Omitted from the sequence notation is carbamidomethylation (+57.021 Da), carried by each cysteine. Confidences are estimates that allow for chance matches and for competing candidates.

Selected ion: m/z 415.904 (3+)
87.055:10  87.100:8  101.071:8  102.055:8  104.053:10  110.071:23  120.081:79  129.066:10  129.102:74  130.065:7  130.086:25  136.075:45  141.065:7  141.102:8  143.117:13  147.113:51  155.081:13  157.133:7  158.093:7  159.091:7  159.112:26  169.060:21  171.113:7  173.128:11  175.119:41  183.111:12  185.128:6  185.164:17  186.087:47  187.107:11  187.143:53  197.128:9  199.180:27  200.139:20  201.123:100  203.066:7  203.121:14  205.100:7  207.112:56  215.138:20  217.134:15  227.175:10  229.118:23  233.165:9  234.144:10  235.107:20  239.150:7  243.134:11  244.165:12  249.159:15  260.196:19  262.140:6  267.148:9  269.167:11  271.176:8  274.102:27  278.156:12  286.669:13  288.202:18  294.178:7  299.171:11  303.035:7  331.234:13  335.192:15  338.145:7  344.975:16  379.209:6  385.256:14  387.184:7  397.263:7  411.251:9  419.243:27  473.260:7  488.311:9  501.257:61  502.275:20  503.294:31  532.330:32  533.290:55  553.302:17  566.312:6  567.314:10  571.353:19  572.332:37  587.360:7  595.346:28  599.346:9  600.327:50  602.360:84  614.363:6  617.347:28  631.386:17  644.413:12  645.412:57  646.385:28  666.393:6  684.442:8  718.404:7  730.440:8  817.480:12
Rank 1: VRMNVLSDALK (prob. 99%)
Molecular formula: C53H96N16O16S; Explained intensity: 27%; Cleavages seen: 6 of 10; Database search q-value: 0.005; Source protein: 40S ribosomal protein S15a (100113931, A0A7M7G8K0); Protein positions: 2-12; Species: Nasonia vitripennis; Order not shown by the fragments: V1-N4, S7-D8
Annotated peaks: 147.113 -> y1 +K, 260.196 -> y2 +L, 331.234 -> y3 +A, 533.290 -> y5 +SD, 267.148 -> y5 2+, 501.257 -> b4, 600.327 -> b5 +V, 129.102 -> y1-H2O, 130.086 -> y1-NH3, 239.150 -> b2-NH3, 120.081 -> b2-NH3 2+, 473.260 -> a4, 572.332 -> a5, 274.102 -> int(SDA), 387.184 -> int(LSDA), 87.055 -> imm N, 104.053 -> imm M

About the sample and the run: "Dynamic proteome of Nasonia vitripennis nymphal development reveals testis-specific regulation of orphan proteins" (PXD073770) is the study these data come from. Organism of origin: Nasonia vitripennis. The proteins were cleaved with trypsin. For these measurements the instrument was Q Exactive HF.